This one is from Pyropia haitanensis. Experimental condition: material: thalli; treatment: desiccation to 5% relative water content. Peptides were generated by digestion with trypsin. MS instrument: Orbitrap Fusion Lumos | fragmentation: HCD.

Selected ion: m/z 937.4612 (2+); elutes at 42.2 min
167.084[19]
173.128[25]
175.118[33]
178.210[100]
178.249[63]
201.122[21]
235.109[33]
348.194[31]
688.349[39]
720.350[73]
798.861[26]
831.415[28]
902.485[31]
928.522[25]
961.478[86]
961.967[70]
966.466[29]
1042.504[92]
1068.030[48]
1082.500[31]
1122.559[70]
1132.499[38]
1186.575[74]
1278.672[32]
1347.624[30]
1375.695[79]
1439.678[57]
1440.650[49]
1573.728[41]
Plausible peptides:
* SLFSPGVGYNATSSALM[+15.9949]R: very likely, 90%
Modified residues: oxidation on M17
Chemical formula: C81H128N22O27S
Error: +2.1 ppm
Matched intensity: 33%
Backbone bonds with an ion: 6 of 17
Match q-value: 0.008
Neutral mass: 1872.908 Da
Annotation: 175.118 (y1) | 966.466 (y9) | 720.350 (y14(2+)) | 201.122 (b2) | 348.194 (b3) | 1439.678 (b15) | 1122.559 (y11-CH4SO) | 1375.695 (y14-CH4SO) | 688.349 (y14-CH4SO(2+)) | 173.128 (a2)